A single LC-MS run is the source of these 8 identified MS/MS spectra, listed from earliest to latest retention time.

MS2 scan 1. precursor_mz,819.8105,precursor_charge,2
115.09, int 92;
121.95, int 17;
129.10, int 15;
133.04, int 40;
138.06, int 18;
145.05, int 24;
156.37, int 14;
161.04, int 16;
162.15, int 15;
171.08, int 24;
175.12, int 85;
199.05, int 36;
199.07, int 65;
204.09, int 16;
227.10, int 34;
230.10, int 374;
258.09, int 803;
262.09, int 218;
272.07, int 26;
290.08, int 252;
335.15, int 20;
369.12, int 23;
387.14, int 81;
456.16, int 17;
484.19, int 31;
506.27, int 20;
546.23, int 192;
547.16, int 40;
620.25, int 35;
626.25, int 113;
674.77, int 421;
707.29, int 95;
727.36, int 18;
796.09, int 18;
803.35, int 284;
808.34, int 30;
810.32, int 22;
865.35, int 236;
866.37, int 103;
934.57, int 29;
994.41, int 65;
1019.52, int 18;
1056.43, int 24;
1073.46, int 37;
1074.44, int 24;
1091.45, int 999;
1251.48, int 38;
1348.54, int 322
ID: C(cam)EPC(cam)PEGTSGNNC(cam)R via the M+1 peak 0.99
Fragment assignments:
| m/z | ion |
|---|---|
| 133.04 | a1 |
| 175.12 | y1 |
| 227.10 | int EP |
| 230.10 | int PC(cam)-CO |
| 258.09 | int PC(cam) |
| 262.09 | a2 |
| 272.07 | b2-H2O |
| 290.08 | b2 |
| 335.15 | y2 |
| 369.12 | b3-H2O |
| 387.14 | b3 |
| 546.23 | y10^2+ |
| 547.16 | b4 |
| 620.25 | y5 |
| 626.25 | y11^2+ |
| 674.77 | y12^2+ |
| 707.29 | y6 |
| 808.34 | y7 |
| 865.35 | y8 |
| 994.41 | y9 |
| 1073.46 | y10-H2O |
| 1074.44 | y10-NH3 |
| 1091.45 | y10 |
| 1251.48 | y11 |
| 1348.54 | y12 |

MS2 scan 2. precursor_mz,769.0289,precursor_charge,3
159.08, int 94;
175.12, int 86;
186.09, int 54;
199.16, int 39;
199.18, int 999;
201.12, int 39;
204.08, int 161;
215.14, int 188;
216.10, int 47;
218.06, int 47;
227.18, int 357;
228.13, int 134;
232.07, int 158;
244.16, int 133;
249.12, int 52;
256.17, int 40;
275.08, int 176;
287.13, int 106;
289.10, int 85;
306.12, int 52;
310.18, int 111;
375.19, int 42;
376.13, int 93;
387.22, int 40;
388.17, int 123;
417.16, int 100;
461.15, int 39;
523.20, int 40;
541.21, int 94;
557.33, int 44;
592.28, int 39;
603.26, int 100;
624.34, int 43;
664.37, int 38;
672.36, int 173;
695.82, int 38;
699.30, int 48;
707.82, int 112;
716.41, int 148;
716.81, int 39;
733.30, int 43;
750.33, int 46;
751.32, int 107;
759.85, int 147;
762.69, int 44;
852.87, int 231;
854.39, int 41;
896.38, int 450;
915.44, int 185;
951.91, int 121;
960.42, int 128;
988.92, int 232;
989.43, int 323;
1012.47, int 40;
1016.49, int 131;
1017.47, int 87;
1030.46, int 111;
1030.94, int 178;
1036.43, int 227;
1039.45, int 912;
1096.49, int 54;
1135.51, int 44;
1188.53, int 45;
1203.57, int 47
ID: LITGQSGEEGESERETQYYK via the M+1 peak 0.99
Fragment assignments:
| m/z | ion |
|---|---|
| 159.08 | int TG |
| 186.09 | int GQ |
| 199.18 | a2 |
| 215.14 | int IT |
| 216.10 | int QS |
| 227.18 | b2 |
| 287.13 | int TGQ |
| 310.18 | y2 |
| 751.32 | y12-NH3^2+ |
| 762.69 | precursor-H2O^3+ |
| 852.87 | y14^2+ |
| 896.38 | y15^2+ |
| 915.44 | b9 |
| 951.91 | y16-NH3^2+ |
| 960.42 | y16^2+ |
| 988.92 | y17^2+ |
| 989.43 | b18-NH3^2+ |
| 1030.94 | y18-NH3^2+ |
| 1039.45 | y18^2+ |
| 1188.53 | b12 |
| 1203.57 | y9 |

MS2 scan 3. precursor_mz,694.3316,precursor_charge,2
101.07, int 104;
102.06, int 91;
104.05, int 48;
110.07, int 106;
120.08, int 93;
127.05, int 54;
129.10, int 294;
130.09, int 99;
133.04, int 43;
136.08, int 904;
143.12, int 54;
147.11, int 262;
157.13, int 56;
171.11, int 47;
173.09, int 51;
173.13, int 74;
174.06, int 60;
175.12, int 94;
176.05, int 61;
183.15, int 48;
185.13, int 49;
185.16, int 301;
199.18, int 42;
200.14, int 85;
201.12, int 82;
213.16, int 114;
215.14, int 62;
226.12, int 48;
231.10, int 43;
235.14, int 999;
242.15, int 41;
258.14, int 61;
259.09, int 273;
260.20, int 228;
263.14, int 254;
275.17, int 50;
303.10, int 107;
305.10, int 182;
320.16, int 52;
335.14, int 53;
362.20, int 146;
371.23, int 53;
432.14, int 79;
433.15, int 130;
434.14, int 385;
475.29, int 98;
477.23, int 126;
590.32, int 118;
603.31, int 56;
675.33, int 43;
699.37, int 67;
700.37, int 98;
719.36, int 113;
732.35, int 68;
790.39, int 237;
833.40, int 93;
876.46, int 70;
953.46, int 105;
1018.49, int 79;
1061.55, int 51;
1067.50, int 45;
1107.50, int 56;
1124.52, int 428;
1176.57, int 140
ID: YVGNYAELDSQK via the M+1 peak 0.99
Fragment assignments:
| m/z | ion |
|---|---|
| 101.07 | imm Q |
| 102.06 | imm E |
| 129.10 | y1-H2O |
| 130.09 | y1-NH3 |
| 136.08 | imm Y |
| 147.11 | y1 |
| 235.14 | a2 |
| 258.14 | y2-NH3 |
| 263.14 | b2 |
| 275.17 | y2 |
| 320.16 | b3 |
| 335.14 | int GNY |
| 362.20 | y3 |
| 477.23 | y4 |
| 590.32 | y5 |
| 719.36 | y6 |
| 790.39 | y7 |
| 953.46 | y8 |
| 1067.50 | y9 |
| 1107.50 | y10-NH3 |
| 1124.52 | y10 |

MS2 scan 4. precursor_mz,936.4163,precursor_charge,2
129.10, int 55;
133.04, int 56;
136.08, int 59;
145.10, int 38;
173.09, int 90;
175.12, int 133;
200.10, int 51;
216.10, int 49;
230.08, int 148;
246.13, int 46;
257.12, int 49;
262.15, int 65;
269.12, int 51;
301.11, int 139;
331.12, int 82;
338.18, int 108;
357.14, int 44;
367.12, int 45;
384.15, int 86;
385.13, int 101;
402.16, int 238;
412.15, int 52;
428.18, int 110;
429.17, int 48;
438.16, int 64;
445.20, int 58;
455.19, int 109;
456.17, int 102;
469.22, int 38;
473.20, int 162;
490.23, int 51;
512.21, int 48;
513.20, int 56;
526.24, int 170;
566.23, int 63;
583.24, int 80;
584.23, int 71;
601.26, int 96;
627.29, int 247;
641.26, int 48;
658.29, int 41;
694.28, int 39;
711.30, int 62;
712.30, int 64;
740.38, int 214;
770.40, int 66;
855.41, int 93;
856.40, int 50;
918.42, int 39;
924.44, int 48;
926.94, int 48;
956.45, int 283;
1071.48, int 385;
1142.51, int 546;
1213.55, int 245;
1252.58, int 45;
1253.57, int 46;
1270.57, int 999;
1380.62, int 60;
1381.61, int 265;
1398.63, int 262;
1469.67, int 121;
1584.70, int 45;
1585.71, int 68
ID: ATNDAQGAADTDITGMYR via the M+1 peak 0.99
Fragment assignments:
| m/z | ion |
|---|---|
| 136.08 | imm Y |
| 145.10 | a2 |
| 173.09 | b2 |
| 175.12 | y1 |
| 200.10 | int AQ |
| 216.10 | int TN |
| 230.08 | int ND |
| 257.12 | int AQG |
| 269.12 | b3-H2O |
| 301.11 | int NDA |
| 331.12 | int TND |
| 338.18 | y2 |
| 384.15 | b4-H2O |
| 385.13 | b4-NH3 |
| 402.16 | b4 |
| 429.17 | int NDAQ |
| 445.20 | a5 |
| 455.19 | b5-H2O |
| 456.17 | b5-NH3 |
| 469.22 | y3 |
| 473.20 | b5 |
| 526.24 | y4 |
| 583.24 | b6-H2O |
| 584.23 | b6-NH3 |
| 601.26 | b6 |
| 627.29 | y5 |
| 641.26 | b7-NH3 |
| 711.30 | b8-H2O |
| 712.30 | b8-NH3 |
| 740.38 | y6 |
| 855.41 | y7 |
| 956.45 | y8 |
| 1071.48 | y9 |
| 1142.51 | y10 |
| 1213.55 | y11 |
| 1270.57 | y12 |
| 1380.62 | y13-H2O |
| 1381.61 | y13-NH3 |
| 1398.63 | y13 |
| 1469.67 | y14 |
| 1584.70 | y15 |
| 1585.71 | y15 M+1 |

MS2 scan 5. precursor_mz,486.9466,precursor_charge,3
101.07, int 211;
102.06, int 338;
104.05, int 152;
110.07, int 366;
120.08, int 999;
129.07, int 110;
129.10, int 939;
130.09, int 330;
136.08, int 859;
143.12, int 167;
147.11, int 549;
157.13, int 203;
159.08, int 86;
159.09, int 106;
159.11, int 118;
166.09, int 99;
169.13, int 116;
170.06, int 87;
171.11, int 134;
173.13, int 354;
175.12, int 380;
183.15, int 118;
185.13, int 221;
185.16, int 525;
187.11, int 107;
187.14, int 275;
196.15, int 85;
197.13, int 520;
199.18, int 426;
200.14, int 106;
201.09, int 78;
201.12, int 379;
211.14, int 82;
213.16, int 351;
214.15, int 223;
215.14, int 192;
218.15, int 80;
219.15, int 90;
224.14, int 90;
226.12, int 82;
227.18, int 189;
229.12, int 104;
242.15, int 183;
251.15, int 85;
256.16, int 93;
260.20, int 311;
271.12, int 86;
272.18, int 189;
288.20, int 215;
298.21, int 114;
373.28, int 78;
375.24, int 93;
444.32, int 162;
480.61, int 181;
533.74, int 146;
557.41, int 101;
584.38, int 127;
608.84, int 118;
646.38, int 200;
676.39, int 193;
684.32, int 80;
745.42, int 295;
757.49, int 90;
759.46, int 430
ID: QLSDKEAEIALLK via the M+1 peak 0.99
Fragment assignments:
| m/z | ion |
|---|---|
| 101.07 | a1 |
| 102.06 | imm E |
| 129.10 | y1-H2O |
| 130.09 | y1-NH3 |
| 147.11 | y1 |
| 187.14 | y3^2+ |
| 214.15 | a2 |
| 224.14 | b2-H2O |
| 242.15 | b2 |
| 260.20 | y2 |
| 298.21 | int IAL |
| 373.28 | y3 |
| 444.32 | y4 |
| 480.61 | precursor-H2O^3+ |
| 608.84 | y11^2+ |
| 684.32 | b6-NH3 |

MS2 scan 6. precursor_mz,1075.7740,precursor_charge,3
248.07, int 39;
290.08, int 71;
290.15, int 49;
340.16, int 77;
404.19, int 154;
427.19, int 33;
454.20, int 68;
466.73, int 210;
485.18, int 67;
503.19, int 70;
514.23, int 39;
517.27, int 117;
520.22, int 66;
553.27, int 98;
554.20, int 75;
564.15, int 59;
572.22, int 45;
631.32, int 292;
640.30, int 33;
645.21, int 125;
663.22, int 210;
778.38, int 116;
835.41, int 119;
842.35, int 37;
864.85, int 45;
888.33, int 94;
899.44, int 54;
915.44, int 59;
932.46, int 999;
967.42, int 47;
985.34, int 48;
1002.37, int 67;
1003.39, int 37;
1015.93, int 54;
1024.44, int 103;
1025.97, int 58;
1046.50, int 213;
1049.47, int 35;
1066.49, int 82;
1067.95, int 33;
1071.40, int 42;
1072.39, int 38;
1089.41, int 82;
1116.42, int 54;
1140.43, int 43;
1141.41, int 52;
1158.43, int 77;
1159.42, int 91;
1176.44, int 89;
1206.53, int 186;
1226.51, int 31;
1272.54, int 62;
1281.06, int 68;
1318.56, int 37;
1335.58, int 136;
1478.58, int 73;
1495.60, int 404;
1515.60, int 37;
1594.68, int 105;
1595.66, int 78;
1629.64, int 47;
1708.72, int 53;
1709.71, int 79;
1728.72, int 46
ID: SC(cam)GPTC(cam)PQNSSPNQNVC(cam)EC(cam)NPGFNLNDR via the M+2 peak 0.99
Fragment assignments:
| m/z | ion |
|---|---|
| 248.07 | b2 |
| 290.08 | int C(cam)E |
| 290.15 | y2 |
| 340.16 | int PQN |
| 404.19 | y3 |
| 427.19 | int PQNS |
| 454.20 | int PNQN |
| 466.73 | y8^2+ |
| 485.18 | b5-H2O |
| 503.19 | b5 |
| 514.23 | int PQNSS |
| 517.27 | y4 |
| 553.27 | int PNQNV |
| 564.15 | int C(cam)EC(cam)N |
| 631.32 | y5 |
| 645.21 | b6-H2O |
| 663.22 | b6 |
| 778.38 | y6 |
| 835.41 | y7 |
| 888.33 | b8 |
| 915.44 | y8-NH3 |
| 932.46 | y8 |
| 1015.93 | y17-NH3^2+ |
| 1024.44 | y17^2+ |
| 1046.50 | y9 |
| 1067.95 | y18^2+ |
| 1071.40 | b10-H2O |
| 1072.39 | b10-NH3 |
| 1089.41 | b10 |
| 1158.43 | b11-H2O |
| 1159.42 | b11-NH3 |
| 1176.44 | b11 |
| 1206.53 | y10 |
| 1272.54 | y22-NH3^2+ |
| 1281.06 | y22^2+ |
| 1335.58 | y11 |
| 1478.58 | y12-NH3 |
| 1495.60 | y12 |
| 1515.60 | b14 |
| 1594.68 | y13 |
| 1629.64 | b15 |
| 1708.72 | y14 |

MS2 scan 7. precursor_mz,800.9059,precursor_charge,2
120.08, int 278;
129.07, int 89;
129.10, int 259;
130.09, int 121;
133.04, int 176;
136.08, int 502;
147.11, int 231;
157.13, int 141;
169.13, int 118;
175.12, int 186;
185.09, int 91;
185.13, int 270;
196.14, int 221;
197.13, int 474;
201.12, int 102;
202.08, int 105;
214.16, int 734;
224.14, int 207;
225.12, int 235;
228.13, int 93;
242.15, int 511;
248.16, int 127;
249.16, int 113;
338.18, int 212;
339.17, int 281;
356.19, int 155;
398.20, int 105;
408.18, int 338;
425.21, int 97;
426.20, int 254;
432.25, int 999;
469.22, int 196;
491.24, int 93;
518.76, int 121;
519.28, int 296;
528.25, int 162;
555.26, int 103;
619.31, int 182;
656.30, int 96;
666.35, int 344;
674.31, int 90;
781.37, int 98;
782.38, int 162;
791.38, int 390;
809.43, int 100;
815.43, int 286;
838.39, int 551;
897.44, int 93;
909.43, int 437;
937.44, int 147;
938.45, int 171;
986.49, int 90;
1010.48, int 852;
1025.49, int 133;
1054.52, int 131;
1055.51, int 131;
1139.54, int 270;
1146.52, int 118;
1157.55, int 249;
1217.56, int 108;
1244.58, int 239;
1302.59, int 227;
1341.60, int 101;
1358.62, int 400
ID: IAIYNSETQEIYR via the M+1 peak 0.99
Fragment assignments:
| m/z | ion |
|---|---|
| 136.08 | imm Y |
| 157.13 | a2 |
| 175.12 | y1 |
| 185.13 | b2 |
| 338.18 | y2 |
| 791.38 | b7 |
| 809.43 | y6 |
| 938.45 | y7 |
| 1025.49 | y8 |
| 1139.54 | y9 |
| 1302.59 | y10 |

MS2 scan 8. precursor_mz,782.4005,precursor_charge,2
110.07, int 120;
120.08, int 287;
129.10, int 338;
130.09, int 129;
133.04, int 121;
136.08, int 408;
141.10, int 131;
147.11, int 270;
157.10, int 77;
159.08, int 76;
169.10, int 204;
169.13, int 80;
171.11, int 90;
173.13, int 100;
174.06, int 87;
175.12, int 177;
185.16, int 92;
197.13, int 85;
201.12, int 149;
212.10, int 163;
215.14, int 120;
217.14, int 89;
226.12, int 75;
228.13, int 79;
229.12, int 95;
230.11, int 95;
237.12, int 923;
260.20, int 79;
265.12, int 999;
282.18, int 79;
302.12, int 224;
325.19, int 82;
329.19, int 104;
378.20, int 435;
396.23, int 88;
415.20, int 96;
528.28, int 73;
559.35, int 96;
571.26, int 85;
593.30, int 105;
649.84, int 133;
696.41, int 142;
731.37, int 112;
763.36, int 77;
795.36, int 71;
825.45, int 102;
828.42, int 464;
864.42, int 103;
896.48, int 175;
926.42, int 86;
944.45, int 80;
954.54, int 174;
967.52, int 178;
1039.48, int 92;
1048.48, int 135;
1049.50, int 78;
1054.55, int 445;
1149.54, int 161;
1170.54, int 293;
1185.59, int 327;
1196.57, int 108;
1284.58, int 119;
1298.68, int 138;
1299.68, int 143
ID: TYLMSAAEHGELLK via the M+1 peak 0.99
Fragment assignments:
| m/z | ion |
|---|---|
| 110.07 | imm H |
| 129.10 | y1-H2O |
| 130.09 | y1-NH3 |
| 136.08 | imm Y |
| 147.11 | y1 |
| 159.08 | int SA |
| 212.10 | int SAA-H2O |
| 230.11 | int SAA |
| 237.12 | a2 |
| 260.20 | y2 |
| 265.12 | b2 |
| 378.20 | b3 |
| 559.35 | y5 |
| 593.30 | y11^2+ |
| 649.84 | y12^2+ |
| 696.41 | y6 |
| 731.37 | y13^2+ |
| 825.45 | y7 |
| 896.48 | y8 |
| 967.52 | y9 |
| 1054.55 | y10 |
| 1185.59 | y11 |
| 1298.68 | y12 |
| 1299.68 | y12 M+1 |

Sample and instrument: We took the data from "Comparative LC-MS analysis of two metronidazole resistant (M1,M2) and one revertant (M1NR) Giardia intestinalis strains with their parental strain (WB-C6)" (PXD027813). The specimen is from Giardia lamblia ATCC 50803. Sample details: material: trophozoite cells; medium: TYI-S-33; strain: WB-C6; genotype: parental, metronidazole sensitive. The digesting enzyme was trypsin. MS/MS on Q Exactive Plus, fragmentation by HCD.